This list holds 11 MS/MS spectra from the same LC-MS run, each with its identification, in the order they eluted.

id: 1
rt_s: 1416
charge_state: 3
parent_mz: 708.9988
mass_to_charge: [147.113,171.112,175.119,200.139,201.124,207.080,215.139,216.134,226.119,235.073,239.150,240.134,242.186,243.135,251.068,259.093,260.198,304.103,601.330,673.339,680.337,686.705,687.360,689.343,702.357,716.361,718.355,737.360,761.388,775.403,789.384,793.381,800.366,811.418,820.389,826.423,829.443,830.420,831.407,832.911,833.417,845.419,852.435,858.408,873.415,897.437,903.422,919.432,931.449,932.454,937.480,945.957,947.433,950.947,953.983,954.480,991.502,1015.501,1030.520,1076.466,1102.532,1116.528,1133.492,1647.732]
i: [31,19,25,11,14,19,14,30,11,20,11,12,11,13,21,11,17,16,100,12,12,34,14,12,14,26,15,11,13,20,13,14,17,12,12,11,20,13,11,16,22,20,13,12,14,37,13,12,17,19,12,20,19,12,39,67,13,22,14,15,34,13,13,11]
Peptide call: M[+15.9949]SPSKSM[+15.9949]ELSGEIDPETVR (prob. 0.90)
PTMs: oxidation on M1 and oxidation on M7
Monoisotopic mass: 2123.9715 Da
Cleavages seen: 8 of 18
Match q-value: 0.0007
Protein match: Rootletin-like coiled-coil domain-containing protein (pdam_00009995, A0A3M6V0K0)
Residues: 1519-1537
Fragment annotation: 175.12 y1, 207.08 a2, 235.07 b2, 601.33 y5, 716.36 y6, 737.36 y13-H2O 2+, 811.42 y7-H2O, 829.44 y7, 845.42 y15-NH3 2+, 897.44 y16 2+, 945.96 y17 2+, 1015.50 y9, 1102.53 y10

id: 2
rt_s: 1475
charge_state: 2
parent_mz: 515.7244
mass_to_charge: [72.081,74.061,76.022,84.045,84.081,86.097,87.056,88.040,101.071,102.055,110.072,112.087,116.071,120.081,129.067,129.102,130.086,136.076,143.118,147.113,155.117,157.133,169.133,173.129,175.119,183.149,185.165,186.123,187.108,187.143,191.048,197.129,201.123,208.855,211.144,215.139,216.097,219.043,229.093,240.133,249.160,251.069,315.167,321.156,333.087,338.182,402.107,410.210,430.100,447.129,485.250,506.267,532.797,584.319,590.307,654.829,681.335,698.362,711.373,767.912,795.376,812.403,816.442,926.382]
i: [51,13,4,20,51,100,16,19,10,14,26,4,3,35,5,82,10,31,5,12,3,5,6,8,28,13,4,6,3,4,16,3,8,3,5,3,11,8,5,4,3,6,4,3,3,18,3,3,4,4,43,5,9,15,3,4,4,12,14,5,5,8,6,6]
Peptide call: DCNNVFYR (prob. 0.90)
Fragment annotation: 72.08 Imm-V, 87.06 Imm-N, 88.04 a1, 112.09 Imm-R-NH3, 120.08 Imm-F, 136.08 Imm-Y, 175.12 y1, 191.05 a2, 219.04 b2, 321.16 y2-NH3, 333.09 b3, 338.18 y2, 410.21 internal-VFY, 430.10 b4-NH3, 447.13 b4, 485.25 y3, 584.32 y4, 681.34 y5-NH3, 698.36 y5, 795.38 y6-NH3, 812.40 y6

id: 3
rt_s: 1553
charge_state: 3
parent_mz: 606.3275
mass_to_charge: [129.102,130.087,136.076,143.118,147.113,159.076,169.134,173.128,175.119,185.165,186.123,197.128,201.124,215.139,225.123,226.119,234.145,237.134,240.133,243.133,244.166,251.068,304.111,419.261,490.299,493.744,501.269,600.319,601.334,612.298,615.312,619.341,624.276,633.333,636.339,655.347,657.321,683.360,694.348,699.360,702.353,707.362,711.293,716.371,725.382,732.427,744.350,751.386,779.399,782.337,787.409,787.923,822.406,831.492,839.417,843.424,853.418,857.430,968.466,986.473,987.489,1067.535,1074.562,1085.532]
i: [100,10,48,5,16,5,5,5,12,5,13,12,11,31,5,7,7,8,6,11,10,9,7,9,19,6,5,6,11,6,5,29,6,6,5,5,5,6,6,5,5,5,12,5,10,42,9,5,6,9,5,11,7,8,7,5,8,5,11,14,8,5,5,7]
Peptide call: ELSGKDINEVIEAGKSK (prob. 0.99)
PTMs: none
Monoisotopic mass: 1815.9578 Da
Cleavages seen: 9 of 16
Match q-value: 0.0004
Protein match: Large ribosomal subunit protein P2 (pdam_00016913, A0A3M6UKY9)
Residues: 45-61
Fragment annotation: 129.10 y1-H2O, 130.09 y1-NH3, 147.11 y1, 173.13 internal-LS-CO, 186.12 internal-GK, 201.12 internal-LS, 215.14 a2, 225.12 b2-H2O, 234.15 y2, 243.13 b2, 419.26 y4, 490.30 y5, 493.74 b9 2+, 600.32 precursor-H2O 3+, 601.33 y6-H2O, 612.30 b6-H2O, 619.34 y6, 725.38 b7-H2O, 732.43 y7, 779.40 y15-NH3 2+, 787.92 y15 2+, 831.49 y8, 839.42 b8-H2O, 857.43 b8, 968.47 b9-H2O, 986.47 b9, 1067.54 b10-H2O, 1085.53 b10

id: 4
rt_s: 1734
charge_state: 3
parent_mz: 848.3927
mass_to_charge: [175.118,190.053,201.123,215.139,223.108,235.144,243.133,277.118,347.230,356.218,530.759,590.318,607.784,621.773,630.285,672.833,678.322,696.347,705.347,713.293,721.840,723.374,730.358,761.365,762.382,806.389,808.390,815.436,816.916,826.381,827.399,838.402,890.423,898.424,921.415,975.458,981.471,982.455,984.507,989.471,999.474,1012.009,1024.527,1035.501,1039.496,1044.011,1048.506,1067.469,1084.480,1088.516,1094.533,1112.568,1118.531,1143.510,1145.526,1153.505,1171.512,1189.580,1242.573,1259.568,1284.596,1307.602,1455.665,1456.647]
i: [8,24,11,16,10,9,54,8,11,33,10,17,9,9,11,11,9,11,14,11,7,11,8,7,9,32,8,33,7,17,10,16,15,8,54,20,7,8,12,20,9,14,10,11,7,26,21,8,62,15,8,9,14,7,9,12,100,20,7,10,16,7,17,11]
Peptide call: [+42.0106]-M[+15.9949]EEHKIYVGNLSYDTDNESLK (prob. 0.95); else M[+15.9949]EEHK[+42.0106]IYVGNLSYDTDNESLK (prob. 0.05)
PTMs: acetylation on the N-terminus and oxidation on M1
Monoisotopic mass: 2542.1533 Da
Cleavages seen: 14 of 20
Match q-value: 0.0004
Fragment annotation for the first candidate: 190.05 b1, 201.12 internal-LS, 347.23 y3, 590.32 y5, 621.77 b10-NH3 2+, 630.29 b10 2+, 678.32 b11-NH3 2+, 705.35 y6, 713.29 b5, 721.84 b12-NH3 2+, 730.36 b12 2+, 762.38 b6-CH4SO, 806.39 y7, 826.38 b6, 921.42 y8, 1039.50 y18-H2O 2+, 1048.51 y18 2+, 1067.47 y9-NH3, 1084.48 y9, 1088.52 b8, 1145.53 b9, 1153.51 y10-H2O, 1171.51 y10, 1259.57 b10, 1284.60 y11, 1455.67 y13

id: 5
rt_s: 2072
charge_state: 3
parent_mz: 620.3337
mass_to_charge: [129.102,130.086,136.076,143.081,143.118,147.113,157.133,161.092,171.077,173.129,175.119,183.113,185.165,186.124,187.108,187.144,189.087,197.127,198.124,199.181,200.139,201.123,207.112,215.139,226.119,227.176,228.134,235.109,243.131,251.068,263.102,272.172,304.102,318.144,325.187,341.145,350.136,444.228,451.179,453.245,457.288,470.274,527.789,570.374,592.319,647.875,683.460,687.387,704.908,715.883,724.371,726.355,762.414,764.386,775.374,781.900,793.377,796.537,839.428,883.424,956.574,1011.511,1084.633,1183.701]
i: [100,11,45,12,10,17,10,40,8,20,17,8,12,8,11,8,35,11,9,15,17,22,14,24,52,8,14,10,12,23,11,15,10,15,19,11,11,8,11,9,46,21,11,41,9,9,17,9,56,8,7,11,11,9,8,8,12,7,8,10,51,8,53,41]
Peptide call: TSFDPQVQGCLIIGKPR (prob. 0.90)
Fragment annotation: 161.09 a2, 171.08 b2-H2O, 175.12 y1, 186.12 internal-GK, 189.09 b2, 198.12 internal-PQ-CO, 199.18 internal-LI-CO, 200.14 internal-QV-CO, 207.11 internal-SF-CO, 226.12 internal-PQ, 227.18 internal-LI, 228.13 internal-QV, 235.11 internal-SF, 263.10 internal-FD, 272.17 y2, 318.14 b3-H2O, 325.19 internal-PQV, 341.15 internal-DPQ, 350.14 internal-SFD, 451.18 b4, 453.25 internal-PQVQ, 457.29 y4, 470.27 y9-NH3 2+, 570.37 y5, 647.88 y12-NH3 2+, 683.46 y6, 704.91 y13 2+, 796.54 y7, 956.57 y9, 1084.63 y10, 1183.70 y11

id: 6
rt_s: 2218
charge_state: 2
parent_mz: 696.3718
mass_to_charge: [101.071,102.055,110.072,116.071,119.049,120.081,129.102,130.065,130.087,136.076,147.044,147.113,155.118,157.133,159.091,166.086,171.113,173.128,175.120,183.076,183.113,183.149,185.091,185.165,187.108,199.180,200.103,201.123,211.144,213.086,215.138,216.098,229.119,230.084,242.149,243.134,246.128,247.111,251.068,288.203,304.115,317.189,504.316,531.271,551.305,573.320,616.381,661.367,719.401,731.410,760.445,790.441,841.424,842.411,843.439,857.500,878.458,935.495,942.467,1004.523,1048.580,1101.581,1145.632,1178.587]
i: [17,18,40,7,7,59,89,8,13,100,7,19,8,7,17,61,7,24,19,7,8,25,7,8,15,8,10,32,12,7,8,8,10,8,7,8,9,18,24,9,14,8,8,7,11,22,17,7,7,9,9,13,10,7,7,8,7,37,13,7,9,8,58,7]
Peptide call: VM[+15.9949]PLGFDGTGIIR (prob. 0.99)
PTMs: oxidation on M2
Monoisotopic mass: 1390.7279 Da
Cleavages seen: 7 of 12
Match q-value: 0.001
Fragment annotation: 120.08 Imm-F, 175.12 y1, 183.11 b2-CH4SO, 216.10 internal-GTG, 247.11 b2, 288.20 y2, 573.32 y11 2+, 616.38 y6, 731.41 y7, 935.50 y9, 1048.58 y10, 1145.63 y11

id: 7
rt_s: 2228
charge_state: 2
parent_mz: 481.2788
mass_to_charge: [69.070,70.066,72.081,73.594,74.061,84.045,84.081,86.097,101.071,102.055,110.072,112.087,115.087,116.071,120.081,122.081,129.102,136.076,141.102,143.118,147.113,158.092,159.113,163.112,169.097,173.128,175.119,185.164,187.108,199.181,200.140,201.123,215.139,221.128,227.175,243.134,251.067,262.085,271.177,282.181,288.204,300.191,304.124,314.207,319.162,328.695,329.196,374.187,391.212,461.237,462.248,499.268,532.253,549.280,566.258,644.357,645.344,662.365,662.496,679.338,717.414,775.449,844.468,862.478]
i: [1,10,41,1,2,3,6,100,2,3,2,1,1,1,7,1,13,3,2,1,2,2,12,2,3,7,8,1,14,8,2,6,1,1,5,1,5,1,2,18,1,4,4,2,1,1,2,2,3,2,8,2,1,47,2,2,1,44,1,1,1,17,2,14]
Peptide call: VSILSACLR (prob. 0.90)
Fragment annotation: 72.08 Imm-V, 86.10 Imm-L/I, 112.09 Imm-R-NH3, 158.09 y1-NH3, 159.11 a2, 169.10 b2-H2O, 173.13 internal-SI-CO, 175.12 y1, 187.11 b2, 199.18 internal-IL-CO, 201.12 internal-SI, 227.18 internal-IL, 262.09 internal-SAC, 271.18 y2-NH3, 282.18 b3-H2O, 288.20 y2, 300.19 b3, 314.21 internal-SIL, 374.19 y3-NH3, 391.21 y3, 462.25 y4, 532.25 y5-NH3, 549.28 y5, 644.36 y6-H2O, 645.34 y6-NH3, 662.37 y6, 775.45 y7, 844.47 y8-H2O, 862.48 y8

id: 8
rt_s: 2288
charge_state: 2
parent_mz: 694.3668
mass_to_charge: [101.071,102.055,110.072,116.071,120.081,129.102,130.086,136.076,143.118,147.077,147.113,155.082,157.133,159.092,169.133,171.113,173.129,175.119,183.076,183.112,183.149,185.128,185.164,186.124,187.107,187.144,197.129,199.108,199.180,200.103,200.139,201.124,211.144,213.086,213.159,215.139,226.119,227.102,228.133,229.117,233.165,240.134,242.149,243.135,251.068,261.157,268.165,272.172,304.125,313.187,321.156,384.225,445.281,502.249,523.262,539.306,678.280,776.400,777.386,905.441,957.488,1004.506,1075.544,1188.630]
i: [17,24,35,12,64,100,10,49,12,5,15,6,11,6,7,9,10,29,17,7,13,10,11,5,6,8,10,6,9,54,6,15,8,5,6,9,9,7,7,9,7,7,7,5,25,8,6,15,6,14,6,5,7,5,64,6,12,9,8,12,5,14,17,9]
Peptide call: AQIAVECLDALNK (prob. 0.90)
Fragment annotation: 101.07 Imm-Q, 102.06 Imm-E, 129.10 y1-H2O, 130.09 y1-NH3, 147.11 y1, 183.08 b2-NH3, 200.10 b2, 261.16 y2, 313.19 b3, 384.23 b4, 445.28 y4, 776.40 y7, 905.44 y8, 1004.51 y9, 1075.54 y10, 1188.63 y11

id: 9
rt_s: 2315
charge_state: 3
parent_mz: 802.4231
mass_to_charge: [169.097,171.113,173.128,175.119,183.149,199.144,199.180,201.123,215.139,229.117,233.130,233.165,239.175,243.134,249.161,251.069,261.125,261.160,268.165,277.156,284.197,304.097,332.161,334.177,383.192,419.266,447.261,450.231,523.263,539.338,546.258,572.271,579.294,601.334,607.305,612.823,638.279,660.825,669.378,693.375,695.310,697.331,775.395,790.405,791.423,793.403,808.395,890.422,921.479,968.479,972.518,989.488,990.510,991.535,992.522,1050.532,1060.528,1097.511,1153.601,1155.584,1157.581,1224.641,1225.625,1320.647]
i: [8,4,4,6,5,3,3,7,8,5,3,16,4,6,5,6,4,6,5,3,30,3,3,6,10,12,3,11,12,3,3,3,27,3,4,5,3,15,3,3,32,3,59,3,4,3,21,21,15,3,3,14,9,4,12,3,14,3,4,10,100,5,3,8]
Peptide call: FLPLHQKADSLYALIGDGQYR (prob. 0.90)
PTMs: none
Monoisotopic mass: 2404.2539 Da
Cleavages seen: 8 of 20
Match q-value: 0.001
Protein match: TLDc domain-containing protein (pdam_00023883, A0A3M6TH16)
Residues: 135-155
Fragment annotation: 175.12 y1, 233.17 a2, 261.16 b2, 284.20 internal-LIG, 523.26 y4, 695.31 y6, 808.40 y7, 921.48 y8, 992.52 y9, 1155.58 y10

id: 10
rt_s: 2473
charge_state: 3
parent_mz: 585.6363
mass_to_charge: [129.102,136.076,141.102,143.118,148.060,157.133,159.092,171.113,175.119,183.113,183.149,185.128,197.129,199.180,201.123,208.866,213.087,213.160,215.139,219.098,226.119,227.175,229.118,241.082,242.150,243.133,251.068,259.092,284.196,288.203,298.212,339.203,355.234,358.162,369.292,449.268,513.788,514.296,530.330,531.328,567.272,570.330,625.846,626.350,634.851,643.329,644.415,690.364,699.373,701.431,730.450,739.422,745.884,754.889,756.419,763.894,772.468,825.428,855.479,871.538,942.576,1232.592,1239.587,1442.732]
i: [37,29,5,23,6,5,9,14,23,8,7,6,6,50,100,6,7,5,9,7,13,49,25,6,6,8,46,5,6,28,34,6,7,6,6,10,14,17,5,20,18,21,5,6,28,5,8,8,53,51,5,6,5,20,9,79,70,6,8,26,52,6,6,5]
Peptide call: DLEEELENLRPELR (prob. 0.99)
PTMs: none
Monoisotopic mass: 1753.8846 Da
Cleavages seen: 9 of 13
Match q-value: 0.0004
Fragment annotation: 175.12 y1, 201.12 a2, 229.12 b2, 288.20 y2, 358.16 b3, 449.27 y7 2+, 513.79 y8 2+, 514.30 y4, 570.33 y9 2+, 625.85 y10-H2O 2+, 626.35 y10-H2O 2+ iso1, 634.85 y10 2+, 690.36 y11-H2O 2+, 699.37 y11 2+, 754.89 y12-H2O 2+, 763.89 y12 2+
Probably co-isolated: LLAVAGLGSIVR, charge 2, m/z 584.87; its peaks: 227.18 b2, 298.21 b3, 531.33 y5, 701.43 y7, 772.47 y8, 871.54 y9, 942.58 y10

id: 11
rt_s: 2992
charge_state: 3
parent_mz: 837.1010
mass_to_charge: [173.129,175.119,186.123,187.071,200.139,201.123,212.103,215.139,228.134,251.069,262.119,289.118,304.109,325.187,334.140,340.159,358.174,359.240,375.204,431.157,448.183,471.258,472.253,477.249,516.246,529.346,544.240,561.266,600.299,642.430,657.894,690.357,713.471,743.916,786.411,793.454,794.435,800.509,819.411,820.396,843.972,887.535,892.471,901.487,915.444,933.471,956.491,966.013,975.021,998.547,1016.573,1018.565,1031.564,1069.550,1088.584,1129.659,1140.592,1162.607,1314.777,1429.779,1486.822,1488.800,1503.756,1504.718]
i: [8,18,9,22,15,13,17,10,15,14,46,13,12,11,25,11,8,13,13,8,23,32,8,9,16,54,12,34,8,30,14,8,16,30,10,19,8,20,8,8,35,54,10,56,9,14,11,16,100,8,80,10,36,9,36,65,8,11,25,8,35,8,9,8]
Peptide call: DAFNLFDTVGDGKIESSAIGLALR (prob. 0.99)
PTMs: none
Monoisotopic mass: 2508.2860 Da
Cleavages seen: 17 of 23
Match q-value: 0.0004
Fragment annotation: 173.13 internal-TV-CO, 175.12 y1, 186.12 internal-GK, 187.07 b2, 200.14 internal-NL-CO, 201.12 internal-TV, 228.13 internal-NL, 262.12 internal-FN, 334.14 b3, 358.17 internal-GDGK, 359.24 y3, 375.20 internal-FNL, 431.16 b4-NH3, 448.18 b4, 529.35 y5, 544.24 b5-NH3, 561.27 b5, 642.43 y6, 657.89 y13 2+, 713.47 y7, 743.92 y15 2+, 793.45 y16 2+, 843.97 y17 2+, 887.54 y9, 901.49 y18 2+, 966.01 y19-H2O 2+, 975.02 y19 2+, 1016.57 y10, 1031.56 y20 2+, 1088.58 y21 2+, 1129.66 y11, 1314.78 y13, 1486.82 y15

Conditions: The biological source of the sample is Pocillopora acuta. Pools of 10 larvae extracted with TFA and neutralised with Tris, reduced (TCEP), alkylated (chloroacetamide), trypsin-digested and C18-desalted. NanoLC on CSH C18 with a 45 min gradient, Q Exactive HF, positive ESI, Top20 DDA. Sample conditions: material: whole larvae (pool of 10); time: planula larva. Digestion of the proteins employed trypsin. Fragmentation was carried out by HCD, with Q Exactive HF as the instrument.